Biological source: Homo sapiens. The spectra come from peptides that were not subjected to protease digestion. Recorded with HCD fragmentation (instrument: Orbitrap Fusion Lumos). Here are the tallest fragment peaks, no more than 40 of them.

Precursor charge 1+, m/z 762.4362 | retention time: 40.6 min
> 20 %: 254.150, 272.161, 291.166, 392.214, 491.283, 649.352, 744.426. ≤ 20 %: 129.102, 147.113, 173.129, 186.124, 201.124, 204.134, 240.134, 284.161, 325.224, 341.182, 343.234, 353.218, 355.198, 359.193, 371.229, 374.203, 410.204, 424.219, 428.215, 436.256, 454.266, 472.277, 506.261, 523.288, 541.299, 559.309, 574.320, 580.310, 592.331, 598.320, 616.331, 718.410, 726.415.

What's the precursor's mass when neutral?
That works out to 761.429 Da: (m/z − 1.00728) × 1.

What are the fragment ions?
129.102  y1-H2O
147.113  y1
173.129  internal TV-CO
186.124  y2-H2O
201.124  internal TV
204.134  y2
272.161  b3
291.166  y3
343.234  a4
353.218  b4-H2O
359.193  internal GTVT
371.229  b4
374.203  y4-H2O
392.214  y4
454.266  b5-H2O
472.277  b5
491.283  y5
541.299  b6-H2O
559.309  b6
574.320  y6-H2O
592.331  y6
598.320  b7-H2O
616.331  b7
649.352  y7
744.426  parent-H2O

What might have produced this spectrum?
IGTVTSGK [99%]

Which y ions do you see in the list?
y1, y2, y3, y4, y5, y6 and y7.

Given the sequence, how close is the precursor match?
m/z (calc) = 762.4356; error = +0.8 ppm.

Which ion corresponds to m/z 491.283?
The ion observed at m/z 491.283 is y5. It represents the last 5 residues (VTSGK), charge 1+.